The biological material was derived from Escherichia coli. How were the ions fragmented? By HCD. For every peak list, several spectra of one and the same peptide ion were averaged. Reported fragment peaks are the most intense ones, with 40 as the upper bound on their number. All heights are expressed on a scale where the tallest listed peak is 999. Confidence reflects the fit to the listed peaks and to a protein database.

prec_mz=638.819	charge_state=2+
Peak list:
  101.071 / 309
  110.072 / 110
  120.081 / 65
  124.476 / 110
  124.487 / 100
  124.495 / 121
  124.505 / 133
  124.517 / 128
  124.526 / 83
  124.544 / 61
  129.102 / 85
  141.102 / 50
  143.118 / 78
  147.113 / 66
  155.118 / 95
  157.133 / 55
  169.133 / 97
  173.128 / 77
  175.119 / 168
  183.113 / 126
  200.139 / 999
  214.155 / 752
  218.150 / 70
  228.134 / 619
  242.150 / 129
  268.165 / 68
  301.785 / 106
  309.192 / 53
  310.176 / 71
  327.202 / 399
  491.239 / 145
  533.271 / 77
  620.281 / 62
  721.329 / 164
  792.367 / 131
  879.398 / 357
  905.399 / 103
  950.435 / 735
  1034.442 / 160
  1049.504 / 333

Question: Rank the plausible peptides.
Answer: NLVASATEGQMR (0.99)

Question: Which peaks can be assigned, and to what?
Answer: [(200.139, "a2"), (950.435, "y9"), (228.134, "b2"), (327.202, "b3"), (879.398, "y8"), (1049.504, "y10"), (101.071, "imm(Q)"), (175.119, "y1"), (721.329, "y6"), (491.239, "y4"), (792.367, "y7"), (310.176, "b3-NH3"), (620.281, "y5"), (309.192, "b3-H2O")]

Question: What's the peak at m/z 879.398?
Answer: The peak at m/z 879.398 comes from y8, that is, the last 8 residues (SATEGQMR), charge 1+.

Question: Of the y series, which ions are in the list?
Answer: y1, y4, y5, y6, y7, y8, y9 and y10.